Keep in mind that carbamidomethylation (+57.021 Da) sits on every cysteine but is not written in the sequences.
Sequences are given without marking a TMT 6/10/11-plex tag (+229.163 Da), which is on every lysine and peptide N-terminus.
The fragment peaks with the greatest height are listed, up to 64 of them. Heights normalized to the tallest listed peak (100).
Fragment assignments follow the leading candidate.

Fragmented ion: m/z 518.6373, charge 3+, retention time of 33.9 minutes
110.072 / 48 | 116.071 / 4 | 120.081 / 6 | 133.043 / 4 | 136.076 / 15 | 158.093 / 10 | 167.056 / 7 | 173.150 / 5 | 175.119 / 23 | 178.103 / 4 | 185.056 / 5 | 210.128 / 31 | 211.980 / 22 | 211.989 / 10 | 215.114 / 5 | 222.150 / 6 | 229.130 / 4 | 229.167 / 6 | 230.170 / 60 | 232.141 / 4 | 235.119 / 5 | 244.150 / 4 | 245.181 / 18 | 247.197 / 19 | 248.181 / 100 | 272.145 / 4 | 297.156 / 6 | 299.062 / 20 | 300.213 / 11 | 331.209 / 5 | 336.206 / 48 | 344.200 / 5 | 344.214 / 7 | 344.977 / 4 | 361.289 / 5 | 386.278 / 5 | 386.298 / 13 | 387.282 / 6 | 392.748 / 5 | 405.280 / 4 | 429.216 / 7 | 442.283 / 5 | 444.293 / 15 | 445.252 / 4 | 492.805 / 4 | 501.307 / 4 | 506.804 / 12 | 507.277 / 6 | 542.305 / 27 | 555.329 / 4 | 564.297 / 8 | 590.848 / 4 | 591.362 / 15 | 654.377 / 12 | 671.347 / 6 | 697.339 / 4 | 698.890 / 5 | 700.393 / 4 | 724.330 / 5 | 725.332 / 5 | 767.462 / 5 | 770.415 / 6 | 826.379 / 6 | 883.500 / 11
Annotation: y1 +R at 175.119, y4 +AQA at 445.252, y5 +P at 542.305, y6 +E at 671.347, y7 +V at 770.415, y8 +L at 883.500, b2²⁺ +GR at 222.150, b4²⁺ +LD at 336.206, b5²⁺ +L at 392.748, b6²⁺ +V at 442.283, b7²⁺ +E at 506.804, b8²⁺ +P at 555.329, b9²⁺ +A at 590.848, y1-NH3 at 158.093, y2-NH3 at 229.130, b4-NH3 at 654.377, b5-NH3 at 767.462, internal PAQ at 297.156, cleaved tag at 230.170
Interpretation: GRLDLVEPAQAR
Assignment confidence: firm, 99%
Modified residues: only the fixed ones
Elemental formula: C64[13C]4H117N20[15N]O20
Protein's organism: Synechococcus elongatus
Measured neutral mass: 1552.890 Da
Probable second peptide in the scan: NYGCTHFIVGR [z=3] - y2 at 232.141, y3 at 331.209, y4 at 444.293, b2 at 507.277, b3 at 564.297, y5 at 591.362, b4 at 724.330

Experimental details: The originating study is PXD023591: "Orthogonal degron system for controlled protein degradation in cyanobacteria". Sampled organism(s): Synechococcus elongatus PCC 7942 = FACHB-805. Recorded for this sample: strain: PCC 7942; method: TMT labelling, nanoLC-MS/MS Q Exactive HF-X, HCD DDA; mixed conditions: uninduced, 2 h induced, 4 h induced degron system (3 replicates each). Proteins were proteolysed with trypsin.